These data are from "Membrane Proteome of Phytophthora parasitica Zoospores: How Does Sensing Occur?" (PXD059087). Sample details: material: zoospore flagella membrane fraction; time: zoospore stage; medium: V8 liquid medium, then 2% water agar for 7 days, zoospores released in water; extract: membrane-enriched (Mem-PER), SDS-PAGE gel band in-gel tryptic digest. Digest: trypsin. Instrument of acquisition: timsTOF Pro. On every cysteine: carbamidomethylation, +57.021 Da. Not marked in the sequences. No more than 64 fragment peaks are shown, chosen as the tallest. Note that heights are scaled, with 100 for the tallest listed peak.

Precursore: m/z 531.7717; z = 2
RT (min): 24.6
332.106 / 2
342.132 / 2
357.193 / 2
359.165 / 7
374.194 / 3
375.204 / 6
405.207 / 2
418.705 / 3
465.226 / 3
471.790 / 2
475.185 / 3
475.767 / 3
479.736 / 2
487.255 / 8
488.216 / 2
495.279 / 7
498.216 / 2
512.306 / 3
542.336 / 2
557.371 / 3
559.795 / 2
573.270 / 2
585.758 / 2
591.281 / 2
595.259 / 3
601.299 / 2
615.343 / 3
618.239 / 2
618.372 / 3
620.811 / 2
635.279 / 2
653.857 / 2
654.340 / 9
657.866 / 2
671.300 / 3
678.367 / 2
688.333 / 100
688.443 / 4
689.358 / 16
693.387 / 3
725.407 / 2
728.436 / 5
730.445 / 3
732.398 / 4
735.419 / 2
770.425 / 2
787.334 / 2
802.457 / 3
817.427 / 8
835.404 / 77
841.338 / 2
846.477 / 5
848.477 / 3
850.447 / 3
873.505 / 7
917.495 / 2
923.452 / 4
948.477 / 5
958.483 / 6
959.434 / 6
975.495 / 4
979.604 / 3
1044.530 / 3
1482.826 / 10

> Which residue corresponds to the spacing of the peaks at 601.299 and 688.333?
gap=87.034; residue=serine (S); residue mass=87.032

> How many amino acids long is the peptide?
The peptide has 9 residues.

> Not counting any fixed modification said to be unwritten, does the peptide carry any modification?
Negative.

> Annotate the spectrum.
591.281 = y5; 835.404 = y7; 375.204 = b3; 601.299 = b5; 688.333 = b6; 573.270 = y5-H2O; 357.193 = b3-H2O; 671.300 = b6-NH3; 487.255 = int. IFPE

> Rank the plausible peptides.
* NIFPESPMK | 0.99

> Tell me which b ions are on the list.
b3, b5 and b6.

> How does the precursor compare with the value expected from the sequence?
+6.8 ppm, based on a calculated m/z of 531.7681.

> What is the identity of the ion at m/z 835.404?
m/z 835.404 is labelled y7, which refers to the last 7 residues (FPESPMK), charge 1+.

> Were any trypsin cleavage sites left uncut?
The peptide contains none.